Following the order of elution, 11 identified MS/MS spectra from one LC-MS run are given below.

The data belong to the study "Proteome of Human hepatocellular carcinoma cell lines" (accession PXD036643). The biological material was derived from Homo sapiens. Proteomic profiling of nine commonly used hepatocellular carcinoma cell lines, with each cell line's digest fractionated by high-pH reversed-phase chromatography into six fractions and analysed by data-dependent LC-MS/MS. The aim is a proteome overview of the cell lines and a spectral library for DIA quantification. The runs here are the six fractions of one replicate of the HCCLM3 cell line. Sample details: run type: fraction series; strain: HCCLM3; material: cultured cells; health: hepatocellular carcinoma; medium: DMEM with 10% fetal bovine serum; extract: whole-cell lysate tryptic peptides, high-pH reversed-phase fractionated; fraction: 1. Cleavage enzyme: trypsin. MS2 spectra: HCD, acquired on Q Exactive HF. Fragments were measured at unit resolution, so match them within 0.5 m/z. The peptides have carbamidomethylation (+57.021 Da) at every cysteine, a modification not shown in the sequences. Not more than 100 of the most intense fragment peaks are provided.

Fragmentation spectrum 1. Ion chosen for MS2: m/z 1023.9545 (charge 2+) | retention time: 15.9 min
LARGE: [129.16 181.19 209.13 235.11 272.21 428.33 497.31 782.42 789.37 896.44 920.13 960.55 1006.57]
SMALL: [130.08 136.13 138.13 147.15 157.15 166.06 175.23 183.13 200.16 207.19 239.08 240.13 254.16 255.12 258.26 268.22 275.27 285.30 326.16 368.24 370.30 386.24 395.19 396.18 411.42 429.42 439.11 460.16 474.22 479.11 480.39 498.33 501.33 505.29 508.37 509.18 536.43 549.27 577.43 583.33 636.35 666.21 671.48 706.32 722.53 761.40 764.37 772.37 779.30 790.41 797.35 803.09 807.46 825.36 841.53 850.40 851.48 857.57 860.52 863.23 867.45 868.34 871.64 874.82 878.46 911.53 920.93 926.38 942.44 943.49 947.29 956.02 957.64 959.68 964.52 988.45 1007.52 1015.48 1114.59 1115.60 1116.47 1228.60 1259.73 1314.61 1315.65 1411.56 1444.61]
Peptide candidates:
1) HAPHCLSEEEGEQDRPR [almost certain, 99%]
Chemical formula: C82H127N29O31S
Bond coverage: 9 of 16
From protein: DnaJ homolog subfamily B member 6 (DNAJB6, O75190)
Taxon: Homo sapiens
Order not shown by the fragments: H1-A2, H4-C5, L6-E8, G11-E12, Q13-D14
Peaks accounted for: 920.13 y15++, 782.42 y6-H2O, 428.33 y3, 209.13 b2, 272.21 y2, 181.19 a2, 1444.61 y12, 857.57 y7, 175.23 y1, 1115.60 y9, 871.64 y14++, 1314.61 y11-NH3, 254.16 y2-H2O, 429.42 y3 M+1, 671.48 y5, 1315.65 y11-NH3 M+1, 157.15 y1-H2O, 1116.47 y9 M+1

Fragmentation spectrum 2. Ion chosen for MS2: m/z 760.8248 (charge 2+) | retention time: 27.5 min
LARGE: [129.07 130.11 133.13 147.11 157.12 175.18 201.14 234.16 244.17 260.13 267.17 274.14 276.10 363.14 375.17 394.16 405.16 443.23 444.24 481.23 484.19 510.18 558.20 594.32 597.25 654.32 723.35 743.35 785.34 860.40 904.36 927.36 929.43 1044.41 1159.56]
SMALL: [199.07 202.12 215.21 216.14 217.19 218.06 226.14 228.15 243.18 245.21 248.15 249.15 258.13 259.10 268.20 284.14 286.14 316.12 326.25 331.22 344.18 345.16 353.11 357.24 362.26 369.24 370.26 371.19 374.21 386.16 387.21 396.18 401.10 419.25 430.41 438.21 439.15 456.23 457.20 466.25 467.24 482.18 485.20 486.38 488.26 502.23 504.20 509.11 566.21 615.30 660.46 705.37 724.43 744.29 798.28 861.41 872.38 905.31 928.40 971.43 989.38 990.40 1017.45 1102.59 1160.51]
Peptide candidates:
1) GGSCGLEHELSCSK [almost certain, 99%]
Chemical formula: C59H97N19O24S2
Bond coverage: 11 of 13
From protein: Protein phosphatase 1 regulatory subunit 37 (PPP1R37, O75864)
Taxon: Homo sapiens
Order not shown by the fragments: G1-S3
Peaks accounted for: 147.11 y1, 481.23 y4, 129.07 y1-H2O, 860.40 y7, 234.16 y2, 594.32 y5, 723.35 y6, 394.16 y3, 1159.56 y10, 927.36 b9, 989.38 y8, 216.14 y2-H2O, 344.18 b4-H2O, 861.41 y7 M+1, 401.10 b5-H2O, 362.26 b4, 504.20 a6, 202.12 b3, 724.43 y6 M+1, 705.37 y6-H2O, 798.28 b8, 928.40 b9 M+1, 1160.51 y10 M+1, 990.40 y8 M+1, 971.43 y8-H2O, 482.18 y4 M+1, 419.25 b5, 1102.59 y9, 660.46 y11++

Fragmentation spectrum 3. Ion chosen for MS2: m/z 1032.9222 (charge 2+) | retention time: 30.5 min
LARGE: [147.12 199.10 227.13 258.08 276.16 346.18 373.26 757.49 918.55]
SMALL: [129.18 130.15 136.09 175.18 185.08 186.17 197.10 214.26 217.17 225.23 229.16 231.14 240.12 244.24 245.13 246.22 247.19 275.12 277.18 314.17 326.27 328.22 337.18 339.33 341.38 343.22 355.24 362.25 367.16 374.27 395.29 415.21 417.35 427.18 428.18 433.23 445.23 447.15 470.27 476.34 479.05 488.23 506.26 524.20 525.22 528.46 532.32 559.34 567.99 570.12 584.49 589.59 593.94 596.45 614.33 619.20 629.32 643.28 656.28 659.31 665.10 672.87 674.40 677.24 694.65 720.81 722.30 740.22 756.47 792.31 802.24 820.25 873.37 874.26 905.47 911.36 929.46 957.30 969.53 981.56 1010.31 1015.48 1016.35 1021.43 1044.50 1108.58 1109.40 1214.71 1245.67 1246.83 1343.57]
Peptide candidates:
1) DDDSYSHHSGLEYADPEK [almost certain, 99%]
Chemical formula: C87H121N23O36
Bond coverage: 12 of 17
From protein: Caveolin-2 (CAV2, P51636)
Taxon: Homo sapiens
Order not shown by the fragments: Y5-H7, G10-E12
Peaks accounted for: 373.26 y3, 147.12 y1, 276.16 y2, 346.18 b3, 136.09 Imm-Y, 231.14 b2, 802.24 b7-H2O, 130.15 y1-NH3, 129.18 y1-H2O, 1108.58 y10, 355.24 y3-H2O, 929.46 a8, 488.23 y4, 820.25 b7, 374.27 y3 M+1, 722.30 y6, 415.21 b4-H2O, 433.23 b4, 559.34 y5, 1245.67 y11, 957.30 b8, 328.22 b3-H2O, 1044.50 b9, 1109.40 y10 M+1, 792.31 a7, 1246.83 y11 M+1, 470.27 y4-H2O, 1343.57 b12

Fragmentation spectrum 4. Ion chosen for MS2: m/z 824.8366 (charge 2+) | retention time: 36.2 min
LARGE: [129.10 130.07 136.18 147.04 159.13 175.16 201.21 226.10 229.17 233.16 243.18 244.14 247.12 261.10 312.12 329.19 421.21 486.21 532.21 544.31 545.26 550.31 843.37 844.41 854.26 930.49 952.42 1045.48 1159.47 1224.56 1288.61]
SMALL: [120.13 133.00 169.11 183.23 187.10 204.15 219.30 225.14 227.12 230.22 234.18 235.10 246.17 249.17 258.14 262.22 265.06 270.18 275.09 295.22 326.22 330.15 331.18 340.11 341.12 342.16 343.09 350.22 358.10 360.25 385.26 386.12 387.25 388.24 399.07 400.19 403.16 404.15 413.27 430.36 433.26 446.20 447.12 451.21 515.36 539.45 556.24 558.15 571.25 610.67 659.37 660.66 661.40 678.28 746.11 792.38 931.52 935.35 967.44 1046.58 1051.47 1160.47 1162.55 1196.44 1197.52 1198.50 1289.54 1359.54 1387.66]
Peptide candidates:
1) GEYTFVCNQEGCGK [highly likely, 95%]
Chemical formula: C68H101N19O25S2
Bond coverage: 11 of 13
From protein: Metal regulatory transcription factor 1 (MTF1, Q14872)
Taxon: Homo sapiens
Order not shown by the fragments: G1-E2, G11-C12
Peaks accounted for: 136.18 Imm-Y, 129.10 y1-H2O, 952.42 y8, 421.21 y4, 159.13 a2, 147.04 y1, 550.31 y5, 532.21 y5-H2O, 792.38 y7, 350.22 b3, 1051.47 y9, 187.10 b2, 120.13 Imm-F, 403.16 y4-H2O, 169.11 b2-H2O, 1198.50 y10, 204.15 y2, 433.26 b4-H2O, 451.21 b4, 678.28 y6

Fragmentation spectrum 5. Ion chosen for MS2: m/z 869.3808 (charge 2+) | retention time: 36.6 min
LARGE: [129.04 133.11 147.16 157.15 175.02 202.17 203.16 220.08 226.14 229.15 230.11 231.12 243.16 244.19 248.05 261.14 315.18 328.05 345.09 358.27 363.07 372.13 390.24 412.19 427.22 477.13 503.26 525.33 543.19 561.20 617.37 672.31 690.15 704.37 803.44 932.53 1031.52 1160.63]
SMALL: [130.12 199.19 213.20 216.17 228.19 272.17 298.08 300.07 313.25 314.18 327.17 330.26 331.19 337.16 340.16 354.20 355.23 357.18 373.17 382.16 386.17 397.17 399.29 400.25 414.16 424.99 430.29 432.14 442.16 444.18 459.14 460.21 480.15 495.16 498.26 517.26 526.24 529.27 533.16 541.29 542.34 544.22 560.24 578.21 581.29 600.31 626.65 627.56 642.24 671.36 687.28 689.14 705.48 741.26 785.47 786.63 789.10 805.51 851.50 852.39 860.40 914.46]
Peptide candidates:
1) CSDNTEVEVSNLENK [almost certain, 99%]
Chemical formula: C68H112N20O31S
Bond coverage: 13 of 14
From protein: Anillin (ANLN, Q9NQW6)
Taxon: Homo sapiens
Order not shown by the fragments: C1-S2
Peaks accounted for: 704.37 y6, 261.14 y2, 932.53 y8, 345.09 b3-H2O, 129.04 y1-H2O, 617.37 y5, 363.07 b3, 1031.52 y9, 220.08 a2, 503.26 y4, 803.44 y7, 248.05 b2, 133.11 a1, 372.13 y3-H2O, 390.24 y3, 243.16 y2-H2O, 1160.63 y10, 561.20 b5-NH3, 690.15 b6-NH3, 477.13 b4, 147.16 y1, 560.24 b5-H2O, 600.31 y5-NH3, 578.21 b5, 459.14 b4-H2O, 687.28 y6-NH3, 860.40 precursor-H2O++, 705.48 y6 M+1, 689.14 b6-H2O, 914.46 y8-H2O

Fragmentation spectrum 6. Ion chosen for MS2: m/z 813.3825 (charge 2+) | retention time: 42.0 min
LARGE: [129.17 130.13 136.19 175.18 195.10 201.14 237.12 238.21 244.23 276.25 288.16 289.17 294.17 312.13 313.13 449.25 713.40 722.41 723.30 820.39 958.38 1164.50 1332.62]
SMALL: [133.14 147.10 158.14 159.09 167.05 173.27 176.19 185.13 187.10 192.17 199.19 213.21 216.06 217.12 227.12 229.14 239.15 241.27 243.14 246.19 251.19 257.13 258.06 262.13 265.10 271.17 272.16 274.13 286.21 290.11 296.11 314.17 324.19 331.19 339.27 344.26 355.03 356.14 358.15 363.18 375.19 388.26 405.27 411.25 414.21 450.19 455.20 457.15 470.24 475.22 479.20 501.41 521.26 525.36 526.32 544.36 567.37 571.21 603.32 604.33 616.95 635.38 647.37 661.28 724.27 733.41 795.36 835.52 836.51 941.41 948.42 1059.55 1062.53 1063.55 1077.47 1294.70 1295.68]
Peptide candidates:
1) HGVSWTPEEVEEAR [almost certain, 99%]
Chemical formula: C70H104N20O25
Bond coverage: 8 of 13
From protein: Zinc fingers and homeoboxes protein 1 (ZHX1, Q9UKY1)
Taxon: Homo sapiens
Order not shown by the fragments: H1-G2, S4-W5, P7-E9, V10-E11
Peaks accounted for: 175.18 y1, 195.10 b2, 958.38 y8, 1332.62 y11, 276.25 b3-H2O, 294.17 b3, 246.19 y2, 1059.55 y9, 167.05 a2, 229.14 y2-NH3, 159.09 Imm-W, 567.37 b5, 603.32 y5, 941.41 y8-NH3, 375.19 y3, 158.14 y1-NH3, 363.18 b4-H2O, 358.15 y3-NH3

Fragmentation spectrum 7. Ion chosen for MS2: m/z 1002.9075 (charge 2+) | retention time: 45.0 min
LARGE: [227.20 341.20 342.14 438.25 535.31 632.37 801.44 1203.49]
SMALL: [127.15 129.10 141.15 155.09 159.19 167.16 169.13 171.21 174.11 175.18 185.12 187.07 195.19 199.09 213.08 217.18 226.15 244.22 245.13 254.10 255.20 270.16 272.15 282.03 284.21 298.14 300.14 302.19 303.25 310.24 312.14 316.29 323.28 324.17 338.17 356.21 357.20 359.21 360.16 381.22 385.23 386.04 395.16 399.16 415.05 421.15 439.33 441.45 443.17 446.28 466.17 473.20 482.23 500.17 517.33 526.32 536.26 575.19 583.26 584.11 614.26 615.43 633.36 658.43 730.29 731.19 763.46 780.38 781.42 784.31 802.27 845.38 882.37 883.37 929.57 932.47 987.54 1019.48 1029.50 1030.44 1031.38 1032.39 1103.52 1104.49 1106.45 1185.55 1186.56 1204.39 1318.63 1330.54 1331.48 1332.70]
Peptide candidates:
1) [Acetyl]-METGPEDPSSMPEESSPR [almost certain, 99%]
Chemical formula: C80H125N21O35S2
Bond coverage: 11 of 17
From protein: Isoform 2 of Monoglyceride lipase (MGLL, Q99685-2)
Taxon: Homo sapiens
Order not shown by the fragments: E2-E6, P12-E13, P17-R18
Peaks accounted for: 1203.49 y11, 801.44 y7, 342.14 y3-NH3, 341.20 y3-H2O, 932.47 y8, 443.17 b4-H2O, 272.15 y2, 1019.48 y9, 1318.63 y12, 446.28 y4, 1185.55 y11-H2O, 575.19 y5, 174.11 b1, 386.04 b3-H2O, 359.21 y3, 1106.45 y10, 255.20 y2-NH3, 254.10 y2-H2O

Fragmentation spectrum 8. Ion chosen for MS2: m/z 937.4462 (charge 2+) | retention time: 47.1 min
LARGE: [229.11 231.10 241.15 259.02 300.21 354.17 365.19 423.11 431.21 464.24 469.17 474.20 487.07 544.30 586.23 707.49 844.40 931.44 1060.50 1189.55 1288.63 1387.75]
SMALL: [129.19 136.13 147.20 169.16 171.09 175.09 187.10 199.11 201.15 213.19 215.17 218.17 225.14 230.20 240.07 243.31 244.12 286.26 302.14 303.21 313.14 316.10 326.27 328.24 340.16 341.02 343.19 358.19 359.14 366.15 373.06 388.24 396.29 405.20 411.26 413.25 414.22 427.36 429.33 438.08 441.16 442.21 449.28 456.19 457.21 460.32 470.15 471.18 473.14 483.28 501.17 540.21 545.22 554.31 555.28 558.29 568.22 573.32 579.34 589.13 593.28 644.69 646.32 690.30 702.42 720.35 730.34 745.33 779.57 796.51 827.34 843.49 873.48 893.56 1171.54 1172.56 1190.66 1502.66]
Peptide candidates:
1) EELDVVEESHYIQQR [almost certain, 99%]
Chemical formula: C80H124N22O30
Bond coverage: 13 of 14
From protein: DNA excision repair protein ERCC-6-like (ERCC6L, Q2NKX8)
Taxon: Homo sapiens
Order not shown by the fragments: none
Peaks accounted for: 1189.55 y9, 1288.63 y10, 1060.50 y8, 931.44 y7, 259.02 b2, 707.49 y5, 469.17 b4-H2O, 844.40 y6, 354.17 b3-H2O, 431.21 y3, 241.15 b2-H2O, 544.30 y4, 487.07 b4, 231.10 a2, 586.23 b5, 1387.75 y11, 175.09 y1, 1502.66 y12, 568.22 b5-H2O, 414.22 y3-NH3, 136.13 Imm-Y, 1171.54 y9-H2O, 303.21 y2, 1190.66 y9 M+1, 558.29 a5, 413.25 y3-H2O, 690.30 y5-NH3, 470.15 b4-H2O M+1

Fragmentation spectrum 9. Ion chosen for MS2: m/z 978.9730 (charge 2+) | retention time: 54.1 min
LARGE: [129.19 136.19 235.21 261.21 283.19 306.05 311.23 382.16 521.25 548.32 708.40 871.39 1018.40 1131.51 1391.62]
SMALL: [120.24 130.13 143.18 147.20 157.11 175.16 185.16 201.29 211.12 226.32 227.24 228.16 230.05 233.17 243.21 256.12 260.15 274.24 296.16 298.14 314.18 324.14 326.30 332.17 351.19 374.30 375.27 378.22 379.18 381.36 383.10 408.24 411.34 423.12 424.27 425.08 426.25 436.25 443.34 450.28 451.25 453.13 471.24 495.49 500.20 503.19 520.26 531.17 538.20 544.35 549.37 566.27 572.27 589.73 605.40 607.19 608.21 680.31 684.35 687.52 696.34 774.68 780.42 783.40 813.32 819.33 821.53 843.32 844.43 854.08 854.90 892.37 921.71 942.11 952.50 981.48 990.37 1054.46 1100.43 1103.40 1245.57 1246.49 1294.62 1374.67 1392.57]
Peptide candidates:
1) FYAALPGQQHCYFLNK [almost certain, 99%]
Chemical formula: C92H129N23O23S
Bond coverage: 12 of 15
From protein: Mediator of RNA polymerase II transcription subunit 1 (MED1, Q15648)
Taxon: Homo sapiens
Order not shown by the fragments: F1-Y2, G7-Q9
Peaks accounted for: 283.19 a2, 382.16 b3, 311.23 b2, 1391.62 y11, 548.32 b5-H2O, 261.21 y2, 136.19 Imm-Y, 521.25 y4, 129.19 y1-H2O, 844.43 y6, 374.30 y3, 453.13 b4, 981.48 y7, 549.37 b5-H2O M+1, 1245.57 a11, 566.27 b5, 1374.67 y11-NH3, 696.34 y11++, 383.10 b3 M+1, 147.20 y1, 1294.62 y10, 243.21 y2-H2O, 684.35 y5, 1392.57 y11 M+1, 436.25 b4-NH3

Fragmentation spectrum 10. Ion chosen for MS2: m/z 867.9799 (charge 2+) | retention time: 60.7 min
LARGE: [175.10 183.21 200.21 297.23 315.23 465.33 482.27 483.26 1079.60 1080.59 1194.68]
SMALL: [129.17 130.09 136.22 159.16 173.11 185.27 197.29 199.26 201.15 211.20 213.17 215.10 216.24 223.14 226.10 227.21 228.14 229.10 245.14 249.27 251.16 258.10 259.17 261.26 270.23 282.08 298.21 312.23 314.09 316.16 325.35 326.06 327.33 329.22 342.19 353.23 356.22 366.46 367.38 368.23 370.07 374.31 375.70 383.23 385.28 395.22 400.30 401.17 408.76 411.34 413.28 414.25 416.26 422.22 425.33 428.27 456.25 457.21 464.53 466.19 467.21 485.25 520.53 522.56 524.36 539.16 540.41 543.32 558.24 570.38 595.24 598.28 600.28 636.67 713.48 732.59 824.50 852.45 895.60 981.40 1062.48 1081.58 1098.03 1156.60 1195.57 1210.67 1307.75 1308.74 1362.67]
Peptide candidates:
1) VTNILDPSYHIPPLR [almost certain, 99%]
Chemical formula: C80H127N21O22
Bond coverage: 10 of 14
From protein: Transmembrane 7 superfamily member 3 (TM7SF3, Q9NS93)
Taxon: Homo sapiens
Order not shown by the fragments: V1-T2, P7-S8, H10-I11, P13-L14
Peaks accounted for: 1079.60 y9, 482.27 y4, 1080.59 y9 M+1, 297.23 b3-H2O, 465.33 y4-NH3, 175.10 y1, 315.23 b3, 183.21 b2-H2O, 1194.68 y10, 483.26 y4 M+1, 136.22 Imm-Y, 385.28 y3, 1307.75 y11, 173.11 a2, 201.15 b2, 428.27 b4, 540.41 y9++, 368.23 y3-NH3, 400.30 a4, 466.19 y4-NH3 M+1, 732.59 y6, 1308.74 y11 M+1, 411.34 b4-NH3, 1195.57 y10 M+1, 895.60 y7, 270.23 y2-H2O, 524.36 b5-NH3

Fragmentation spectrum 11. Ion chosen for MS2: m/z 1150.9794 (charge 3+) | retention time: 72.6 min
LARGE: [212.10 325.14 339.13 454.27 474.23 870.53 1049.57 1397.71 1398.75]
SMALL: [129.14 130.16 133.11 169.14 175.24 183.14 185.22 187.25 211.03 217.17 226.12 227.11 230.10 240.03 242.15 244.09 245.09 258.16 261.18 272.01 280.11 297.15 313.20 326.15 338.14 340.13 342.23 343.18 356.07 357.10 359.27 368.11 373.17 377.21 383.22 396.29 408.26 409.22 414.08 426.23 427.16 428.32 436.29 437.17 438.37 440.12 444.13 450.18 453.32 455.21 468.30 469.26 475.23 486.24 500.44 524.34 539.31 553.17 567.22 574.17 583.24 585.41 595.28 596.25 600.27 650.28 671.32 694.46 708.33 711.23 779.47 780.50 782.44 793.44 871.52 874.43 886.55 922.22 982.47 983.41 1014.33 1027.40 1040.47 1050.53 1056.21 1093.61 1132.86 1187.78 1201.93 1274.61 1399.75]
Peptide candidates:
1) KKPIQEPEVPQIDVPNLKPIFGIPLADAVER [highly likely, 90%]
Chemical formula: C159H260N40O45
Bond coverage: 11 of 30
From protein: RalA-binding protein 1 (RALBP1, Q15311)
Taxon: Homo sapiens
Order not shown by the fragments: P3-Q5, E6-V9, P10-Q11, D13-K18, P19-I20, G22-I23, P24-D27, A28-E30
Peaks accounted for: 1397.71 y13, 1398.75 y13 M+1, 474.23 y4, 870.53 y8, 1049.57 b9, 129.14 b2++, 793.44 a7, 175.24 y1, 1040.47 y10, 1274.61 b11, 1187.78 y11, 1050.53 b9 M+1, 694.46 b12++, 1201.93 y22++, 450.18 b4-NH3, 871.52 y8 M+1, 595.28 b5, 1132.86 b20++, 475.23 y4 M+1